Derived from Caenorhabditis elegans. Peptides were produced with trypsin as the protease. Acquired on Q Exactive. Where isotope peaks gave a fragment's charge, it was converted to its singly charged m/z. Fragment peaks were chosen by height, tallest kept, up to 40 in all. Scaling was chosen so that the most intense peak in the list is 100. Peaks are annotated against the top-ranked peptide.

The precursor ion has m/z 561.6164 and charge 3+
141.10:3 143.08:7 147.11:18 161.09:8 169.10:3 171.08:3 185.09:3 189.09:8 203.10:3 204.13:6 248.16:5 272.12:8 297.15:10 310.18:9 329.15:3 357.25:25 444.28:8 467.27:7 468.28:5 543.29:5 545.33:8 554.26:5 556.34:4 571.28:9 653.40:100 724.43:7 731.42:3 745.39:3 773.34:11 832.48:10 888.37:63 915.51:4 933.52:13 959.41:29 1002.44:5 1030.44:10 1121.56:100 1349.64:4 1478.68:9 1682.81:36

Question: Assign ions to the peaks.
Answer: 147.11 y1 +K, 357.25 y3 +PL, 556.34 y5 +AQ, 653.40 y6 +P, 724.43 y7 +A, 571.28 b5, 773.34 b7 +SD, 888.37 b8 +D, 959.41 b9 +A, 1030.44 b10 +A, 468.28 y4-NH3, 554.26 b5-NH3, 1002.44 a10, 141.10 internal AP-CO, 143.08 internal AA, 169.10 internal AP, 297.15 internal PAQ

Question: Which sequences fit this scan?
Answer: VREADSDDAAPAQPLK (very strong, 99%)

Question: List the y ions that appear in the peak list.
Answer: y1, y3, y5, y6 and y7.

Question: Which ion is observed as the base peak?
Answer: m/z 653.40 represents y6, namely the last 6 residues (PAQPLK), charge 1+.

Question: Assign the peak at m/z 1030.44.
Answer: The peak at m/z 1030.44 comes from b10, that is, the first 10 residues (VREADSDDAA), charge 1+.